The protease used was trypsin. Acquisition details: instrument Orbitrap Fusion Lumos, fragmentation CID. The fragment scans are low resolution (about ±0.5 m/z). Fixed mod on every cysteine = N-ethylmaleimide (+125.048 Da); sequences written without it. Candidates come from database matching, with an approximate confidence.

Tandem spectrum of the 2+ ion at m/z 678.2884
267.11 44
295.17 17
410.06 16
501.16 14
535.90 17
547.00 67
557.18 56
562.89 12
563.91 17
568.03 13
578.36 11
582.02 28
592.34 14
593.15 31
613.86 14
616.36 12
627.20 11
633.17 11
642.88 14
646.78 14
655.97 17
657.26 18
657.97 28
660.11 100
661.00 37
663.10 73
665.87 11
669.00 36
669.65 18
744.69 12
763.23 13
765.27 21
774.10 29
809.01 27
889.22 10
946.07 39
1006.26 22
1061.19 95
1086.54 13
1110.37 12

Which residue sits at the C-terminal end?
Arginine, written R.

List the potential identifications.
FFDGDVQGSCR, probability 99%

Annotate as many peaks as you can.
mz,ion
547.00,y(4)+
774.10,y(6)+ +VQ
889.22,y(7)+ +D
946.07,y(8)+ +G
1061.19,y(9)+ +D
295.17,b(2)+ +FF
410.06,b(3)+ +D
582.02,b(5)+ +GD
809.01,b(7)+ +VQ
657.97,y(5)-NH3+
563.91,b(5)-H2O+
663.10,b(6)-H2O+
267.11,a(2)+
669.00,prec-H2O++

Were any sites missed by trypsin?
No missed cleavages.

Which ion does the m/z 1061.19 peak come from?
Peak m/z 1061.19 -> y(9)+: the last 9 residues (DGDVQGSCR), charge 1+.

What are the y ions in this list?
y4, y6, y7, y8 and y9.